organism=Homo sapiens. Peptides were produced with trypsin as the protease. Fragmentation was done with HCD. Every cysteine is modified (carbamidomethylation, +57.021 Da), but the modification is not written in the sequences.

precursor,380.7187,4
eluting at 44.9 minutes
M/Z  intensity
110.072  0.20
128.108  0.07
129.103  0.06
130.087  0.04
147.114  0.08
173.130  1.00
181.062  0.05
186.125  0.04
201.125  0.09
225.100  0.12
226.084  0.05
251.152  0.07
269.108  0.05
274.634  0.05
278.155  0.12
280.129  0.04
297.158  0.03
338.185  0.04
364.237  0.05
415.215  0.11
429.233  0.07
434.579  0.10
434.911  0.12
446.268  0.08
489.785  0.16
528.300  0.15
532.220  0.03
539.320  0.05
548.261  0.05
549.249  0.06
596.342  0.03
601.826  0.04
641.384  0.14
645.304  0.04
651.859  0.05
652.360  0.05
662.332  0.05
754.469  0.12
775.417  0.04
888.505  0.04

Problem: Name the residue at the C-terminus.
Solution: K (lysine).

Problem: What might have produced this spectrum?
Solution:
1. SIQNVSHLILHMK, high

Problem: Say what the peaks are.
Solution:
  110.07 immonium H
  129.10 y1-H2O
  130.09 y1-NH3
  147.11 y1
  173.13 a2
  201.13 b2
  225.10 int. SH
  251.15 int. HL
  269.11 int. HM
  278.16 y2
  338.19 int. SHL
  364.24 int. HLI
  415.22 y3
  446.27 y7^2
  489.79 y8^2
  528.30 y4
  539.32 y9^2
  596.34 y10^2
  641.38 y5
  651.86 y11-NH3^2
  652.36 y11-NH3^2 iso1
  754.47 y6

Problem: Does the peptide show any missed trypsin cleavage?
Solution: The peptide contains none.